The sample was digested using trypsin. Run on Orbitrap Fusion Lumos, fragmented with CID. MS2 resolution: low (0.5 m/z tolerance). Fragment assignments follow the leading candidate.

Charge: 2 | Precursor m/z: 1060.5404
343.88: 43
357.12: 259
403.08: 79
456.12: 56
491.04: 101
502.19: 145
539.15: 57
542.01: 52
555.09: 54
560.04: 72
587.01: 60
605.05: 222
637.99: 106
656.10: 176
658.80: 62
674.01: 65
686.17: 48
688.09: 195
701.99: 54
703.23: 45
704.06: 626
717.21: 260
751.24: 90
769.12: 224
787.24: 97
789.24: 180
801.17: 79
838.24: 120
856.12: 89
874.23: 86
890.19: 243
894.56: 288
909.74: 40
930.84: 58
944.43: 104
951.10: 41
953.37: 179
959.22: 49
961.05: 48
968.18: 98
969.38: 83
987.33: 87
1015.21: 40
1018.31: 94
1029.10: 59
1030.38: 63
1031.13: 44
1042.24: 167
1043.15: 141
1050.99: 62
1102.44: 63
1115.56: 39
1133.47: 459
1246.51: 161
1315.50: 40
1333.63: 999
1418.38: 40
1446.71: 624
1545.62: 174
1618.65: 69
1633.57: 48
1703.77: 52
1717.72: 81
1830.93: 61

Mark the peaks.
403.08 y3 | 502.19 y4 | 688.09 y6 | 789.24 y7 | 890.19 y8 | 1018.31 y9 | 1133.47 y10 | 1246.51 y11 | 1333.63 y12 | 1446.71 y13 | 1545.62 y14 | 1703.77 y16 | 909.74 y17++ | 953.37 y18++ | 674.01 b7 | 787.24 b8 | 874.23 b9 | 987.33 b10 | 1102.44 b11 | 1618.65 b16 | 1717.72 b17 | 1830.93 b18 | 1115.56 y10-H2O | 1315.50 y12-H2O | 944.43 y18-H2O++ | 456.12 b5-H2O | 656.10 b7-H2O | 769.12 b8-H2O | 856.12 b9-H2O

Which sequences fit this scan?
TLSDGTVISLDQTTGEVIDR
Estimated probability: 0.99

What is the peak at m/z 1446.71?
m/z 1446.71 = y13; the last 13 residues (ISLDQTTGEVIDR), charge 1+.

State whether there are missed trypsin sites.
Zero missed sites.